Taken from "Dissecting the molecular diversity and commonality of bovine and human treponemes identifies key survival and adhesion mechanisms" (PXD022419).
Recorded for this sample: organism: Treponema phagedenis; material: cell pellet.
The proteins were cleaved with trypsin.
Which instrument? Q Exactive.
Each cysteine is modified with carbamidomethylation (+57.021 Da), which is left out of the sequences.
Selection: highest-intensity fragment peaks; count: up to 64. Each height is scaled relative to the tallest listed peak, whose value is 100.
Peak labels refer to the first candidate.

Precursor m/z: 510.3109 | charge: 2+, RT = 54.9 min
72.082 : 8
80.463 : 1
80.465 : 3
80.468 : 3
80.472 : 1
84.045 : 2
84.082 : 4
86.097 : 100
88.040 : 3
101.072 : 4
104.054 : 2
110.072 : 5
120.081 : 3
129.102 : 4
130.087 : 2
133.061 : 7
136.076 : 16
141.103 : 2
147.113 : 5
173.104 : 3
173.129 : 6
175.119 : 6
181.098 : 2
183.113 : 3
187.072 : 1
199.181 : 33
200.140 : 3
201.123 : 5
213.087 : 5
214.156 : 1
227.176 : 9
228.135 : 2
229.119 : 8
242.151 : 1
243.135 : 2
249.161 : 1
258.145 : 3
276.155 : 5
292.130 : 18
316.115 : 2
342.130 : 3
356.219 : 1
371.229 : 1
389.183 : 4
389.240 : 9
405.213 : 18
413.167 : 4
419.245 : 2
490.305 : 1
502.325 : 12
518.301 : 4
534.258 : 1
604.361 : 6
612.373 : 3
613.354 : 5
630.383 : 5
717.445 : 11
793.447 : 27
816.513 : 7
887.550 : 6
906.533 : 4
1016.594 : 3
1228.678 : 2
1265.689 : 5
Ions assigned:
147.11 → y1 +K
276.16 → y2 +E
389.24 → y3 +L
502.33 → y4 +L
630.38 → y5 +Q
793.45 → y6 +Y
906.53 → y7 +L
227.18 → b2 +LL
518.30 → b4 +YQ
129.10 → y1-H2O
130.09 → y1-NH3
258.15 → y2-H2O
371.23 → y3-H2O
612.37 → y5-H2O
613.35 → y5-NH3
199.18 → a2
490.31 → a4
214.16 → internal QL-CO
242.15 → internal QL
243.14 → internal LE
292.13 → internal YQ
356.22 → internal LLE
405.21 → internal LYQ
84.05 → immonium E-H2O
84.08 → immonium K-NH3
86.10 → immonium L/I
101.07 → immonium Q
136.08 → immonium Y
Sequence: LLYQLLEK (99%)
Mods: none
Error: +0.9 ppm
Bonds covered: 7 of 7
Source protein: Threonylcarbamoyladenosine tRNA methylthiotransferase MtaB (mtaB, A0A0B7GZC5)
Protein positions: 118-125